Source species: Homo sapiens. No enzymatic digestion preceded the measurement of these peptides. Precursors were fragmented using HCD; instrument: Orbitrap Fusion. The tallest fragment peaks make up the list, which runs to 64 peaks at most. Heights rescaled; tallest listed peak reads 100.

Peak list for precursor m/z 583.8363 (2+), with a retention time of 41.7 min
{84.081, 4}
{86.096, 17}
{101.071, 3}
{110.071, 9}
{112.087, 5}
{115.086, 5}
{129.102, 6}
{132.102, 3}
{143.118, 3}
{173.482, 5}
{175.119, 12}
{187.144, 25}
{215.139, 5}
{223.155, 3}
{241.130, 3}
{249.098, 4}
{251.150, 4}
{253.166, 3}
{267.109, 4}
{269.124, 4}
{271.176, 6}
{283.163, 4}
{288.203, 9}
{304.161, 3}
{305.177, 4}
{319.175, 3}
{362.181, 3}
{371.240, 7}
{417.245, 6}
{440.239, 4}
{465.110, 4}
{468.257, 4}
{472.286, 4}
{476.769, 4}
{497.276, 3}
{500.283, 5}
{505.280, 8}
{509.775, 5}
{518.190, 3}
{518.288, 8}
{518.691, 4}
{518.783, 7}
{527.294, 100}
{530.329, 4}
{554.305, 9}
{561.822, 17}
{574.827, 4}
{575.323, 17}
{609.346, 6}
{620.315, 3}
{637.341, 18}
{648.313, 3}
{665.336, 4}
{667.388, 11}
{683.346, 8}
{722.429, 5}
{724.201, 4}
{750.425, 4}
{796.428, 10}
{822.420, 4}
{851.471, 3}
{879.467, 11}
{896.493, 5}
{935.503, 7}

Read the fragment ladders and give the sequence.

The uncharged mass of the precursor at m/z 583.8363 (2+) is 1165.658 Da.

The y series goes from the C-terminus, and its starting value is water plus a proton (19.018):
y1 132.102: +113.084 = L/I
y2 288.203: +156.101 = R
y3 417.245: +129.042 = E
y4 530.329: +113.084 = L/I
y5 667.388: +137.059 = H
y6 796.428: +129.040 = E
Final y -> MH+: 370.24 = a stretch that the mass alone does not identify

We read the b series from the N-terminus, starting from a proton (1.007):
b2 215.139: +214.132 = a gap, perhaps L/I + T
b3 371.240: +156.101 = R
b4 500.283: +129.043 = E
b5 637.341: +137.058 = H
b6 750.425: +113.084 = L/I
b7 879.467: +129.042 = E
Final b -> MH+ less water: 269.19 = a gap, perhaps L/I + R

From these steps alone: <214.132>REHLERL. Each L may be isoleucine.

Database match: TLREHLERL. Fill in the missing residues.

214.132 = TL (calculated 214.132)
Its calculated mass is 1165.657 Da, and the precursor gives 1165.658.

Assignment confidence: very strong, 99%
Interpreted peaks:
86.096: imm(L/I)
110.071: imm(H)
112.087: imm(R-NH3)
132.102: y1
187.144: a2
215.139: b2
223.155: internal HL-CO
249.098: internal EH-H2O
251.150: internal HL
267.109: internal EH
271.176: y2-NH3
288.203: y2
319.175: b5++
371.240: b3
417.245: y3
440.239: b7++
468.257: y7-NH3++
472.286: a4
476.769: y7++
500.283: b4
509.775: b8-NH3++
518.288: b8++
530.329: y4
574.827: parent-H2O++
575.323: parent-NH3++
609.346: a5
620.315: b5-NH3
637.341: b5
667.388: y5
722.429: a6
750.425: b6
796.428: y6
851.471: a7
879.467: b7
935.503: y7-NH3